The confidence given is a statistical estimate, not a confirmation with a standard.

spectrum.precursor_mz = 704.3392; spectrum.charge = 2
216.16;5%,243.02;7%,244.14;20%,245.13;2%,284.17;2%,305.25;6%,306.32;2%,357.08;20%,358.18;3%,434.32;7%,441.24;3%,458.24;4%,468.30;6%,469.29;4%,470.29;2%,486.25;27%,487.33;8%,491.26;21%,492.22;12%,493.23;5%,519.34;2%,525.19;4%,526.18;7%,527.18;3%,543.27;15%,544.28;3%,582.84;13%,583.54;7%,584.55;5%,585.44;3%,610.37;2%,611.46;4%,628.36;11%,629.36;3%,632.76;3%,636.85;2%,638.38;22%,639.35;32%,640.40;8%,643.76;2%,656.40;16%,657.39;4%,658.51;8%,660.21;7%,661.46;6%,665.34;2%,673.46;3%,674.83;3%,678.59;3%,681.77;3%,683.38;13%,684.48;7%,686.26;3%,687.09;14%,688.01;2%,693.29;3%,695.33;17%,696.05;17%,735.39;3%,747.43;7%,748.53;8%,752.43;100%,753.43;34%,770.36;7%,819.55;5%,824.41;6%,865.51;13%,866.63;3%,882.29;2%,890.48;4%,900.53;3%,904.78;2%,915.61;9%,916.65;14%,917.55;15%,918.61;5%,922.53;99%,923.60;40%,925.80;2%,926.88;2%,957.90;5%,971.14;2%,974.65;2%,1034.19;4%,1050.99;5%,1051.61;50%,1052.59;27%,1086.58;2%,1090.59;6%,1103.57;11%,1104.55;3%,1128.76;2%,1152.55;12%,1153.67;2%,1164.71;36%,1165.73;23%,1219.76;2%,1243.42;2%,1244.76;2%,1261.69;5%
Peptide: (cam)-GELEGINFGESAK
Chance of being right: 70%
Next best: nothing close
Neutral mass: 1406.664 Da
Fragment matches: 752.43 [y7+], 922.53 [y9+], 1051.61 [y10+], 923.60 [y9+ isotope], 1164.71 [y11+], 753.43 [y7+ isotope], 486.25 [b4+], 1052.59 [y10+ isotope], 1165.73 [y11+ isotope], 638.38 [y6+ or b6-H2O+], 491.26 [y5+], 244.14 [b2+], 695.33 [p-H2O++], 656.40 [b6+], 917.55 [b8+], 543.27 [b5+], 865.51 [y8+], 582.84 [y11++], 628.36 [a6+], 1103.57 [b10+], 487.33 [b4+ isotope], 434.32 [y4+], 770.36 [b7+], 468.30 [b4-H2O+], 305.25 [y3+], 216.16 [a2+], 1261.69 [b12+], 918.61 [b8+ isotope], 458.24 [a4+], 657.39 [b6+ isotope], 1104.55 [b10+ isotope], 735.39 [y7-NH3+], 900.53 [b8-NH3+], 544.28 [b5+ isotope], 866.63 [y8+ isotope], 1086.58 [b10-NH3+], 974.65 [b9+]

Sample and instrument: The material is from Bacillus subtilis subsp. subtilis str. 168. Sample conditions: strain: 168 trp+; material: cells; extract: Lys-C digest; method: LTQ Orbitrap Elite, CID. Fragment ions were generated by CID. Expect fragment mass errors of up to 0.5 m/z.